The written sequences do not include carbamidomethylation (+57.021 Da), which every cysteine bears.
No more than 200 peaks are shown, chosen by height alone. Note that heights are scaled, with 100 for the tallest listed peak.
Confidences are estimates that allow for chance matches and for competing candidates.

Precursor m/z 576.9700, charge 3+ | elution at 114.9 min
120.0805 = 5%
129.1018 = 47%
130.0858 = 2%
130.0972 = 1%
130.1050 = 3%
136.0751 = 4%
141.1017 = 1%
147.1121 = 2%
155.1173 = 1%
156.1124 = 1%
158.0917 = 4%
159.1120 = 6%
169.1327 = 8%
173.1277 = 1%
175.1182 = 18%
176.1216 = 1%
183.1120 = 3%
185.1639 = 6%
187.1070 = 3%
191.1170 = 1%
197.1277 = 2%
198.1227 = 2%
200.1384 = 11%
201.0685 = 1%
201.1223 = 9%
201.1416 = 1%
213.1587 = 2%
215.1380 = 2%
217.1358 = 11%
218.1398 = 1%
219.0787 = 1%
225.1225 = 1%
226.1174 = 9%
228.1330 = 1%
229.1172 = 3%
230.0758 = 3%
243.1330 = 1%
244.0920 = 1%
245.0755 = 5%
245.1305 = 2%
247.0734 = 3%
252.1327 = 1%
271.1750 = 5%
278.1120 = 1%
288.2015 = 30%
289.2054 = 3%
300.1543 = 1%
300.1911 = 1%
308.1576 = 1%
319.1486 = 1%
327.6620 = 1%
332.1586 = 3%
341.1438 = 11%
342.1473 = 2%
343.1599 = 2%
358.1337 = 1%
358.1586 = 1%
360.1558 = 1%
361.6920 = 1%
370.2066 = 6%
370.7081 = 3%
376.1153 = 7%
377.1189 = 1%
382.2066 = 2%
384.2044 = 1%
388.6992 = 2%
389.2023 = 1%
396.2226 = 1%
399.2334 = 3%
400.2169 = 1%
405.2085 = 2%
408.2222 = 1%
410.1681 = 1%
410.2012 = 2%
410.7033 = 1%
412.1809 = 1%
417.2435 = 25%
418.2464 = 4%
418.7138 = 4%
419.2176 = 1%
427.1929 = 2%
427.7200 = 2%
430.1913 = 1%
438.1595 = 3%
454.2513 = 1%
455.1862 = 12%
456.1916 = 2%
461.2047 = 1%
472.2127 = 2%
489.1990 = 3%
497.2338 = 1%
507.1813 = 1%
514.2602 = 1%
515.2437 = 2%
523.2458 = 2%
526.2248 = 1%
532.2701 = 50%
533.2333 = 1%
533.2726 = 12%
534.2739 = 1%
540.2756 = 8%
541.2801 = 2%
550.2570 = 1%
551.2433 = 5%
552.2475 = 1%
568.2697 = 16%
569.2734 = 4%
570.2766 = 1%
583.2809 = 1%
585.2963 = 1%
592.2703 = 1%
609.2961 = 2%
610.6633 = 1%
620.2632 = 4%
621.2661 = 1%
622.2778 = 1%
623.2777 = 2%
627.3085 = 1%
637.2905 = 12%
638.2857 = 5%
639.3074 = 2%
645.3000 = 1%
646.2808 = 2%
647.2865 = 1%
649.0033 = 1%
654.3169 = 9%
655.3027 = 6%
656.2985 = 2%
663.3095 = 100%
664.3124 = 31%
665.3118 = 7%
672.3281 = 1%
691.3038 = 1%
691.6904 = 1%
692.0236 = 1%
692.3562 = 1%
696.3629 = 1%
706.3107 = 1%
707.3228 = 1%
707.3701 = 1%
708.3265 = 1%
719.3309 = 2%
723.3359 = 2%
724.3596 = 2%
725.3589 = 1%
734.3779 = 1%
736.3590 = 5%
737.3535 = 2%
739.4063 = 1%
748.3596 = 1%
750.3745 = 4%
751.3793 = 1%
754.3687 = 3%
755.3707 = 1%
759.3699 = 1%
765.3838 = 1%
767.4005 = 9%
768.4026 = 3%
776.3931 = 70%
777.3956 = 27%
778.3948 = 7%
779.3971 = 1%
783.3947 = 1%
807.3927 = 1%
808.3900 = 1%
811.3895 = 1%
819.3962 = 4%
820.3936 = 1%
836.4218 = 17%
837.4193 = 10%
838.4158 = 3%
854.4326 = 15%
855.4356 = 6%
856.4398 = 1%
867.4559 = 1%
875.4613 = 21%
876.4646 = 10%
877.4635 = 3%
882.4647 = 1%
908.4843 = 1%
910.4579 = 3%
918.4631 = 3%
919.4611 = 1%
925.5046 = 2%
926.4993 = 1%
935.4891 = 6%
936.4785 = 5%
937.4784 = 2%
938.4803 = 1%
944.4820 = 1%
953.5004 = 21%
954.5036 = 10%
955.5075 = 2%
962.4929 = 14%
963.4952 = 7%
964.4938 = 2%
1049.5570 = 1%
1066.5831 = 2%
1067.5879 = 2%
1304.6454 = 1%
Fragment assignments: y1 +R at 175.1182 | y2 +I at 288.2015 | y3 +E at 417.2435 | y4 +D at 532.2701 | y5 +M at 663.3095 | y5^2 at 332.1586 | y6 +I at 776.3931 | y6^2 at 388.6992 | y7 +V at 875.4613 | y8 +S at 962.4929 | y11 +DNL at 1304.6454 | y13^2 +PQ at 765.3838 | b2 +AK at 200.1384 | b5 +PQD at 540.2756 | b6 +N at 654.3169 | b6^2 at 327.6620 | b7 +L at 767.4005 | b7^2 at 384.2044 | b8 +S at 854.4326 | b8^2 at 427.7200 | b9 +V at 953.5004 | b10 +I at 1066.5831 | y1-NH3 at 158.0917 | y2-NH3 at 271.1750 | y3-H2O at 399.2334 | y3-NH3 at 400.2169 | y4-H2O at 514.2602 | y4-NH3 at 515.2437 | y5-H2O at 645.3000 | y5-NH3 at 646.2808 | y6-NH3 at 759.3699 | y8-H2O at 944.4820 | b2-NH3 at 183.1120 | b4-NH3 at 408.2222 | b5-NH3 at 523.2458 | b6-NH3 at 637.2905 | b6-NH3^2 at 319.1486 | b7-NH3 at 750.3745 | b8-H2O at 836.4218 | b8-H2O^2 at 418.7138 | b9-H2O at 935.4891 | b9-NH3 at 936.4785 | b10-NH3 at 1049.5570 | a7 at 739.4063 | a9 at 925.5046 | int. SV-CO at 159.1120 | int. LS-CO at 173.1277 | int. VI-CO at 185.1639 | int. SV at 187.1070 | int. PQ-CO at 198.1227 | int. LS at 201.1223 | int. VI at 213.1587 | int. EI-CO at 215.1380 | int. IM-CO at 217.1358 | int. MD-CO at 219.0787 | int. EI-H2O at 225.1225 | int. PQ at 226.1174 | int. NL at 228.1330 | int. DN at 230.0758 | int. EI at 243.1330 | int. QD at 244.0920 | int. DE at 245.0755 | int. IM at 245.1305 | int. MD at 247.0734 | int. LSV at 300.1911 | int. PQD at 341.1438 | int. DNL at 343.1599 | int. QDN at 358.1337 | int. DEI at 358.1586 | int. IMD at 360.1558 | int. MDE at 376.1153 | int. DNLS at 430.1913 | int. PQDN at 455.1862 | int. IMDE at 489.1990 | int. PQDNL at 568.2697 | int. PQDNLS at 655.3027 | y1 iso1 at 176.1216 | b2 iso1 at 201.1416 | int. IM-CO iso1 at 218.1398 | y2 iso1 at 289.2054 | int. PQD iso1 at 342.1473 | int. MDE iso1 at 377.1189 | y6^2 iso1 at 389.2023 | y3 iso1 at 418.2464 | b8-H2O^2 iso1 at 419.2176 | int. PQDN iso1 at 456.1916 | y4 iso1 at 533.2726 | y4 iso2 at 534.2739 | b5 iso1 at 541.2801 | int. PQDNL iso1 at 569.2734 | int. PQDNL iso2 at 570.2766 | y5-NH3 iso1 at 647.2865 | y5 iso1 at 664.3124 | y5 iso2 at 665.3118 | b7-NH3 iso1 at 751.3793 | b7 iso1 at 768.4026 | y6 iso1 at 777.3956 | y6 iso2 at 778.3948 | y6 iso3 at 779.3971 | b8-H2O iso1 at 837.4193 | b8-H2O iso2 at 838.4158 | b8 iso1 at 855.4356 | b8 iso2 at 856.4398 | y7 iso1 at 876.4646 | y7 iso2 at 877.4635 | b9-NH3 iso1 at 937.4784 | b9-NH3 iso2 at 938.4803 | b9 iso1 at 954.5036 | b9 iso2 at 955.5075 | y8 iso1 at 963.4952 | y8 iso2 at 964.4938 | b10 iso1 at 1067.5879
Best candidate: AKPQDNLSVIMDEIR [highly likely]; alternatively KAPQDNLSVIMDEIR [less likely]
Modified residues: none
Formula: C73H125N21O25S
Precursor mass error: +0.3 ppm
Cleavages seen: 12 of 14
Neutral mass: 1727.888 Da
Cleavage: one end was not made by the enzyme
Order not shown by the fragments: A1-K2, P3-Q4

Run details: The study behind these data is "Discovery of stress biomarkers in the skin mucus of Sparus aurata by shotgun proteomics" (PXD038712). The sample is from Sparus aurata. Sample details: material: skin mucus; treatment: hypoxia. Proteolysis was carried out with trypsin. The data come from Q Exactive.